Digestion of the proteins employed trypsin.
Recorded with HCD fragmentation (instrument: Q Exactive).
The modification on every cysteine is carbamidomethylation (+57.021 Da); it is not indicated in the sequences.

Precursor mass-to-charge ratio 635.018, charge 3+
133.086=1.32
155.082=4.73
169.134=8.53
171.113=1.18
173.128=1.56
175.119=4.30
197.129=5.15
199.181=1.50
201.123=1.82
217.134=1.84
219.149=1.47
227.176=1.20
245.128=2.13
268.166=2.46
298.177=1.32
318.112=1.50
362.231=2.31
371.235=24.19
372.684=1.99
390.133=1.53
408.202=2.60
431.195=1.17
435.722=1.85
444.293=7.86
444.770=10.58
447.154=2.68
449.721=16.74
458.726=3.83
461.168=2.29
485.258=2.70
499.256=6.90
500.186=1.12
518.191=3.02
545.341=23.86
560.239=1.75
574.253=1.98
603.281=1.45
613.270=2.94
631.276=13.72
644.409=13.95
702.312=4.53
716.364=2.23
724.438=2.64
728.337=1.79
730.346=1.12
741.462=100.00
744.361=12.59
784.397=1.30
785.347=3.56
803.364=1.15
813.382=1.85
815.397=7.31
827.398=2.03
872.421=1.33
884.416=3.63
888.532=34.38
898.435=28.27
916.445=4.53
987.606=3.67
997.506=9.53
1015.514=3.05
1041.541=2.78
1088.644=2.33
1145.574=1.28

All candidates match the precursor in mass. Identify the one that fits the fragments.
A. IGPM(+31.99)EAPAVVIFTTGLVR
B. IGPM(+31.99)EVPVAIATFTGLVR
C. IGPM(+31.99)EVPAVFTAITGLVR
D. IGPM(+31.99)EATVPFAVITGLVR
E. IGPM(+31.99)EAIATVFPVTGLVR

Answer: E
In terms of matched b and y ions, the counts are 11 for A, 7 for B, 8 for C, 8 for D and 19 for E.

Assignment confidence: very likely, 90%
Annotation: y7 (741.462), y8 (888.532), b9-H2O (898.435), y7++ (371.235), y5 (545.341), y6 (644.409), b6 (631.276), b7 (744.361), y8++ (444.770), b10-H2O (997.506), int(PV-CO) (169.134), y4 (444.293), b8 (815.397), int(PV) (197.129), int(GP) (155.082), b9 (916.445), y1 (175.119), y9 (987.606), b10 (1015.514), b6-H2O (613.270), int(GPM(+31.99)E) (447.154), y7-NH3 (724.438), b3 (268.166), y10 (1088.644), y7-H2O++ (362.231), int(PM(+31.99)EA) (461.168), a7 (716.364), int(FP) (245.128), int(PM(+31.99)EAI) (574.253), int(FP-CO) (217.134), int(TV) (201.123), b5 (560.239), int(TV-CO) (173.128), int(PM(+31.99)E) (390.133), int(GPM(+31.99)) (318.112), a6 (603.281), int(PVT) (298.177), b2 (171.113), b4 (431.195)